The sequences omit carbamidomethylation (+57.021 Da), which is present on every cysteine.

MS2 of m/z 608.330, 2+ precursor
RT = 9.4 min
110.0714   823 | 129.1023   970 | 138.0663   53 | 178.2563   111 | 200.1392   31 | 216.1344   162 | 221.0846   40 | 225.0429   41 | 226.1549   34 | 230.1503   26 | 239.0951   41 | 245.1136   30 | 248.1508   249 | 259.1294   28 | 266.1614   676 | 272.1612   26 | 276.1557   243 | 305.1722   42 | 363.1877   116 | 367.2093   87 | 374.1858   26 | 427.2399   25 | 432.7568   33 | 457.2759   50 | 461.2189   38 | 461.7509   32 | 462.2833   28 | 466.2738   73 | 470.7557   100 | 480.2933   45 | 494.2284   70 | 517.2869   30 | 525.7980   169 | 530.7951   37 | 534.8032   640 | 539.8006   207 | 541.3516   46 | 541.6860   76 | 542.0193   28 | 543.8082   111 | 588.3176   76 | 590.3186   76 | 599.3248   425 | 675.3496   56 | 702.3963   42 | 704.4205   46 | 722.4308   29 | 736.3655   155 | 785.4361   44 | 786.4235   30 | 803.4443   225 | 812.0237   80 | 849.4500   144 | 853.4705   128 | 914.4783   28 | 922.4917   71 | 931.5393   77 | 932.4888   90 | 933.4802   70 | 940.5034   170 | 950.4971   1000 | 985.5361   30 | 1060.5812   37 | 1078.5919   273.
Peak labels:
276.1557: y2
363.1877: y3
494.2284: y4
736.3655: y6
849.4500: y7
950.4971: y8
1078.5919: y9
539.8006: y9++
266.1614: b2
367.2093: b3
480.2933: b4
722.4308: b6
853.4705: b7
427.2399: b7++
940.5034: b8
470.7557: b8++
534.8032: b9++
259.1294: y2-NH3
932.4888: y8-H2O
933.4802: y8-NH3
1060.5812: y9-H2O
530.7951: y9-H2O++
248.1508: b2-H2O
462.2833: b4-H2O
704.4205: b6-H2O
922.4917: b8-H2O
461.7509: b8-H2O++
525.7980: b9-H2O++
599.3248: p-H2O++
216.1344: int(SK)
230.1503: int(KT)
374.1858: int(KNM)
457.2759: int(TIKN)
461.2189: int(KNMS)
110.0714: Imm-H
Proposed peptide: HKTIKNMSKE
Estimated confidence: confident
Competing matches: none
Share of listed intensity explained: 72% | Cleavages seen: 8 of 9 | Protein's organism: Homo sapiens | Measured neutral mass: 1214.645 Da | Order not fixed by the main ion series: K5-N6

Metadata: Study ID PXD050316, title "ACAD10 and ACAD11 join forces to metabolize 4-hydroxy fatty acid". The sample analysed here came from Homo sapiens. Conditions of this sample: material: cell lysate affinity pull-down; extract: anti-HA pull-down. Digestion enzyme: Glu-C. The fragmentation method was HCD, and the measurements were made on Orbitrap Fusion Lumos.